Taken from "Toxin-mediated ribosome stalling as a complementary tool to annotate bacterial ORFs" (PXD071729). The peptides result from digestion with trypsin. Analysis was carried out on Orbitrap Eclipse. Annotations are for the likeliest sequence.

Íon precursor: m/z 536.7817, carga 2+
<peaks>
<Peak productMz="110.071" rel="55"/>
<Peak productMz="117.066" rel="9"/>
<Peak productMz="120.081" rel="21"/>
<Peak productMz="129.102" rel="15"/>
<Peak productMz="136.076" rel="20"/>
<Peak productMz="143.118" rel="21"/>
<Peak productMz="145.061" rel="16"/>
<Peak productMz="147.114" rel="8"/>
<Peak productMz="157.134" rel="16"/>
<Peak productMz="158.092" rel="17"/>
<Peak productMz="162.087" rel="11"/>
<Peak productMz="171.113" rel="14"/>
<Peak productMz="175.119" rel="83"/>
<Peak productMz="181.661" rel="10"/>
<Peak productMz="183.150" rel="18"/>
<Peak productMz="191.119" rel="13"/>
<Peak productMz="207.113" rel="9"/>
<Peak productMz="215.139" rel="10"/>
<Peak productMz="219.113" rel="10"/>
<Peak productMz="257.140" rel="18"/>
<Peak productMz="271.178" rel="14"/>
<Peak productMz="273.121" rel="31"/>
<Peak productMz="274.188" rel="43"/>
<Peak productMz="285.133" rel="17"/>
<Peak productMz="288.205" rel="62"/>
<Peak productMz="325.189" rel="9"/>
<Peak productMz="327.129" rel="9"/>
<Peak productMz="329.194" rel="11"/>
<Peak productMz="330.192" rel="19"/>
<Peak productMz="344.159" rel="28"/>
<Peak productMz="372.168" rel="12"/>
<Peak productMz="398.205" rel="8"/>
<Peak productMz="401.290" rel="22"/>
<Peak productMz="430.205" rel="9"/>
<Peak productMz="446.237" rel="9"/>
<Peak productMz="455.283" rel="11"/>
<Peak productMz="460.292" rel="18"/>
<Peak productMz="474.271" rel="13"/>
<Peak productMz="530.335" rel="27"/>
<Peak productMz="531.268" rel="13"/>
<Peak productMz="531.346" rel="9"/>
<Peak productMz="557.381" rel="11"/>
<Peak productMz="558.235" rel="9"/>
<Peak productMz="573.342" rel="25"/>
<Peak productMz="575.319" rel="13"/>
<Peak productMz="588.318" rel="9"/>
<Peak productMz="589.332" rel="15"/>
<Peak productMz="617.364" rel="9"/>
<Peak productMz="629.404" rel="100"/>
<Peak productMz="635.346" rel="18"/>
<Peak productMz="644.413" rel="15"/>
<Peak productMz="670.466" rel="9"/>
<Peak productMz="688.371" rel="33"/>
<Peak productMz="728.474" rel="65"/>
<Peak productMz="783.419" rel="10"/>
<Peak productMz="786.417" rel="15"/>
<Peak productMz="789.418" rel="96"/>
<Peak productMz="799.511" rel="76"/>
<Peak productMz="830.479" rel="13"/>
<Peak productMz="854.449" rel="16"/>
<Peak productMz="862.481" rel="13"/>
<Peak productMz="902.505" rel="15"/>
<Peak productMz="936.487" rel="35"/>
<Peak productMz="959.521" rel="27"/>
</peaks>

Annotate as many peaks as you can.
175.119 y1
274.188 y2
589.332 y5
783.419 y7
854.449 y8
219.113 b2
158.092 y1-NH3
191.119 a2
110.071 imm H
120.081 imm F

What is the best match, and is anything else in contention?
AFAGHSLDVR (high, 98%)
Likely interfering peptide: SGQAVVELLR, 2+, precursor 536.31. Ions: b2 145.061, b3 273.121, y2 288.205, b4 344.159, y3 401.290, y4 530.335, y5 629.404, y6 728.474, y7 799.511